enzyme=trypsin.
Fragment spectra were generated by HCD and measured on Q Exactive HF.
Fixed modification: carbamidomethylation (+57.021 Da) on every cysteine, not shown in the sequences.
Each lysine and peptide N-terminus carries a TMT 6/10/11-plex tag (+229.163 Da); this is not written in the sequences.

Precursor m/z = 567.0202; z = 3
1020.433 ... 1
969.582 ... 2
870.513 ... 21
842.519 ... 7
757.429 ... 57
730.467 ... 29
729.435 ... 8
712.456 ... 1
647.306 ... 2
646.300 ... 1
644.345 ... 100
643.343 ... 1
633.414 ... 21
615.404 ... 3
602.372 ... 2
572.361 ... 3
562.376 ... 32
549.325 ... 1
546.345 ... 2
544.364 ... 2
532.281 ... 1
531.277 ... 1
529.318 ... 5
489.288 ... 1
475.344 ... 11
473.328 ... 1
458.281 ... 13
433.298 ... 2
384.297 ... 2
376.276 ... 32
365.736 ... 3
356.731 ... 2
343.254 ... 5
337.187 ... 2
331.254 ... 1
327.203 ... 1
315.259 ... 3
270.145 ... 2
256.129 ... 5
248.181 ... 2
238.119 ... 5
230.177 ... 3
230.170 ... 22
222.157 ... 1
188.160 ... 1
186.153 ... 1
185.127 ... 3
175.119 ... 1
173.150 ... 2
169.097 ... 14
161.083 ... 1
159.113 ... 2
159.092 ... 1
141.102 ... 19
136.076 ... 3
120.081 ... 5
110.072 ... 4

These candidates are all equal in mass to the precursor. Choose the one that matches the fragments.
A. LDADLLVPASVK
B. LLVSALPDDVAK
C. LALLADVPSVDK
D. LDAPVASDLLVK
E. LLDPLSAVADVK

Which one? A, LDADLLVPASVK. Per candidate, the matched b and y ions number 13 for A, 3 for B, 2 for C, 5 for D and 3 for E.

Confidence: 99%
Explained peaks: 141.10 = internal-PA-CO | 169.10 = internal-PA | 230.17 = cleaved tag | 238.12 = internal-PAS-H2O | 256.13 = internal-PAS | 315.26 = a1 | 343.25 = b1 | 356.73 = y5-H2O^2 | 365.74 = y5^2 | 376.28 = y1 | 458.28 = b2 | 475.34 = y2 | 529.32 = b3 | 544.36 = y3-H2O | 562.38 = y3 | 615.40 = y4-H2O | 633.41 = y4 | 644.35 = b4 | 712.46 = y5-H2O | 729.44 = a5 | 730.47 = y5 | 757.43 = b5 | 842.52 = a6 | 870.51 = b6 | 969.58 = b7